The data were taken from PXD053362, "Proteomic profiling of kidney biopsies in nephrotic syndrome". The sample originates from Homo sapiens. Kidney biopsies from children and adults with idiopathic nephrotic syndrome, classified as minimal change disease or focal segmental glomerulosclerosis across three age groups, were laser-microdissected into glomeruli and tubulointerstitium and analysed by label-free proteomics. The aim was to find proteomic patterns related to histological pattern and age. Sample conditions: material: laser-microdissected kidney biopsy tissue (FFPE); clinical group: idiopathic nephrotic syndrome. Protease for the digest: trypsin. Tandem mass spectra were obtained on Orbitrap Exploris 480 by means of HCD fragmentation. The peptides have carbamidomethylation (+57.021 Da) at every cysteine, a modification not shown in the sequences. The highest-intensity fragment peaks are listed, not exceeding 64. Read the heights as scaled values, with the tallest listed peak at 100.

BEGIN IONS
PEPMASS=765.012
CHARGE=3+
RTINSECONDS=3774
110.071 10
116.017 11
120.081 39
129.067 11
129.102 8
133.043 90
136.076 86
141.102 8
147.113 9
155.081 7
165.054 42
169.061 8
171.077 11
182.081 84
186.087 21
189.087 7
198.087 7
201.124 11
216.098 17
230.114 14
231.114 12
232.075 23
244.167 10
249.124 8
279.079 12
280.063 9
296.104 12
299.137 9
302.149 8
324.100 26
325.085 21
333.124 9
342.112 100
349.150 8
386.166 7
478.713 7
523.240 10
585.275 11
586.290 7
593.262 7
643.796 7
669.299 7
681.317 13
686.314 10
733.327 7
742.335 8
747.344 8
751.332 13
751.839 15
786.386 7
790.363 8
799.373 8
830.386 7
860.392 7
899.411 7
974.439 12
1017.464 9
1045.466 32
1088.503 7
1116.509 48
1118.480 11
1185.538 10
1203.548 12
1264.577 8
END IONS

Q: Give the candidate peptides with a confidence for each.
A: GQYVHTGSSGAASTQSLFTACY
Estimated probability: 0.99

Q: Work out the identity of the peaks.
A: 182.08 -> y1 | 342.11 -> y2 | 1118.48 -> y21++ | 186.09 -> b2 | 349.15 -> b3 | 585.28 -> b5 | 686.31 -> b6 | 830.39 -> b8 | 974.44 -> b10 | 1045.47 -> b11 | 523.24 -> b11++ | 1116.51 -> b12 | 1203.55 -> b13 | 324.10 -> y2-H2O | 169.06 -> b2-NH3 | 669.30 -> b6-NH3 | 899.41 -> b9-H2O | 478.71 -> b10-H2O++ | 1185.54 -> b13-H2O | 593.26 -> b13-H2O++ | 643.80 -> b14-H2O++ | 751.33 -> b16-H2O++ | 751.84 -> b16-NH3++ | 129.07 -> int. GA | 171.08 -> int. ST-H2O | 189.09 -> int. ST | 198.09 -> int. QS-H2O | 201.12 -> int. SL | 216.10 -> int. QS | 230.11 -> int. TQ | 231.11 -> int. FT-H2O | 232.08 -> int. AC | 249.12 -> int. FT | 333.12 -> int. TAC | 110.07 -> imm(H) | 120.08 -> imm(F) | 133.04 -> imm(C(cam)) | 136.08 -> imm(Y)

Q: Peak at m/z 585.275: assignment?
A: The peak at m/z 585.275 is the ion b5, which here means the first 5 residues (GQYVH), charge 1+.

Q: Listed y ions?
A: y1, y2 and y21.

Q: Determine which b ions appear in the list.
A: b2, b3, b5, b6, b8, b10, b11, b12 and b13.